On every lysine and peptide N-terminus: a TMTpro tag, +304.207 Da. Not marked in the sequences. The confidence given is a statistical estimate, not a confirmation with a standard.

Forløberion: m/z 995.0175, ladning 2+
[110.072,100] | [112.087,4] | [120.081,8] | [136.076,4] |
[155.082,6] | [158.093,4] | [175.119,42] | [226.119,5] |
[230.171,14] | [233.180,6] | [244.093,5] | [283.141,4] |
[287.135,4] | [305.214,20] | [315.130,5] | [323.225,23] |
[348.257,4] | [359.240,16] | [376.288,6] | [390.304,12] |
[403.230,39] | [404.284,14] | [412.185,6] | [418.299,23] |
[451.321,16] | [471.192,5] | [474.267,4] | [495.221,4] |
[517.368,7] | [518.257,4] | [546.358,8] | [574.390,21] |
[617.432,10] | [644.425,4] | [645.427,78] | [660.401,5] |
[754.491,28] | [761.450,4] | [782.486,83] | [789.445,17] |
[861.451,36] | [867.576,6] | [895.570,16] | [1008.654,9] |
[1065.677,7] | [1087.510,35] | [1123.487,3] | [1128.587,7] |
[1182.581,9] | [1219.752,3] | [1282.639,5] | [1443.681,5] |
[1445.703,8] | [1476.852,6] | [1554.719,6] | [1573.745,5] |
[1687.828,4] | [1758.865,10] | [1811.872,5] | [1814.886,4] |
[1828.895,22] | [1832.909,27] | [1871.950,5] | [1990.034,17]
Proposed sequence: LQNEIED[Dehydrated]LMVDVER - 0.55; or LQNEIE[Dehydrated]DLMVDVER - 0.35
Same sequence; the site is what is uncertain.
Measured neutral mass: 1988.020 Da
Ions assigned for the leading candidate: 175.119 -> y1; 403.230 -> y3; 518.257 -> y4; 861.451 -> y7; 1087.510 -> y9; 1443.681 -> y12; 418.299 -> b1; 546.358 -> b2; 660.401 -> b3; 789.445 -> b4; 1128.587 -> b7; 158.093 -> y1-17; 287.135 -> y2-17; 1182.581 -> y10-18; 1554.719 -> y13-17; 390.304 -> a1; 761.450 -> a4; 471.192 -> internal-ED[Dehydrated]LM; 112.087 -> imm. R-17; 305.214 -> intact tag

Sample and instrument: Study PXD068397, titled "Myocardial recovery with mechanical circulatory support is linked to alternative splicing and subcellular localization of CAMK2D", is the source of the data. The sample was obtained from Homo sapiens. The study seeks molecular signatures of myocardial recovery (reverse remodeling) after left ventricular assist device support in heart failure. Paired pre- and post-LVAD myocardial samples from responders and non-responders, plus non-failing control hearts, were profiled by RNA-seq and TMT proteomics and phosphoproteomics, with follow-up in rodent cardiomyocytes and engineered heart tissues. The digest was prepared with trypsin. These spectra were measured on Q Exactive HF-X. Peaks come from MaxQuant's processed lists, in which most multiply charged fragments are given as 1+.